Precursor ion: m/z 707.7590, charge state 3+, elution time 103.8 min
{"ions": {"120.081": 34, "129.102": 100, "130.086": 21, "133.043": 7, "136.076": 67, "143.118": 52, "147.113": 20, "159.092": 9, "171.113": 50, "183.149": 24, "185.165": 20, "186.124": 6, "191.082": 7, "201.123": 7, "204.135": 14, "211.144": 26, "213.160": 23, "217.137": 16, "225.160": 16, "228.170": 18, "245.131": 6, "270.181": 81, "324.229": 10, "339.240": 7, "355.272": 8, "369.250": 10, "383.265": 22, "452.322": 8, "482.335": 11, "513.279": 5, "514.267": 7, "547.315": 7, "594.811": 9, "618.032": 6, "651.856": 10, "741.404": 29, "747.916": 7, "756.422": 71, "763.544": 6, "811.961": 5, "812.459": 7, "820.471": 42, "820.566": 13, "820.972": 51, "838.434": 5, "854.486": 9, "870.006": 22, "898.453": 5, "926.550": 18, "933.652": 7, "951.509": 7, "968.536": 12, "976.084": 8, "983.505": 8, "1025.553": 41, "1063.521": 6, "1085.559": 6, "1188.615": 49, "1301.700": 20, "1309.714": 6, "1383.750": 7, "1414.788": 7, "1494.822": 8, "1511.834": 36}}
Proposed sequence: GLVIVKPIIYGNIARYFGK
Assignment confidence: confident
Other possibilities: -
Precursor error: +2.0 ppm
Intensity explained: 89%
Source protein: YEATS domain-containing protein 4 (LOC113508785, A0A7E5X5F1)
Precursor neutral mass: 2120.255 Da
Order taken from the database: G1-L2, A14-R15, Y16-F17
Peak identities: 147.113 y_1, 204.135 y_2, 514.267 y_4, 741.404 y_6, 854.486 y_7, 968.536 y_8, 1025.553 y_9, 513.279 y_9++, 1188.615 y_10, 594.811 y_10++, 1301.700 y_11, 1414.788 y_12, 1511.834 y_13, 756.422 y_13++, 820.471 y_14++, 870.006 y_15++, 926.550 y_16++, 618.032 y_16+++, 976.084 y_17++, 171.113 b_2, 270.181 b_3, 383.265 b_4, 482.335 b_5, 820.566 b_8, 933.652 b_9, 129.102 y_1-H2O, 130.086 y_1-NH3, 186.124 y_2-H2O, 951.509 y_8-NH3, 1494.822 y_13-NH3, 747.916 y_13-NH3++, 811.961 y_14-NH3++, 143.118 a_2, 355.272 a_4, 183.149 internal PI-CO, 185.165 internal LV-CO, 211.144 internal PI, 213.160 internal LV, 228.170 internal VK, 324.229 internal PII, 339.240 internal KPI, 452.322 internal KPII, 120.081 immonium F, 136.076 immonium Y, 812.459 y_14-NH3++ 13C, 820.972 y_14++ 13C

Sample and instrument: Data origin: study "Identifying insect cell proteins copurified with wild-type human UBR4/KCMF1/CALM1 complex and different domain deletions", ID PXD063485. Biological source: Trichoplusia ni. The sample: strain: High Five cells; material: purified recombinant human UBR4/KCMF1/CALM1 complex with copurified insect proteins; extract: HisTrap affinity and size-exclusion purification. The peptides come from proteins digested with trypsin. The measurements used Orbitrap Exploris 480 as the mass spectrometer and HCD for fragmentation.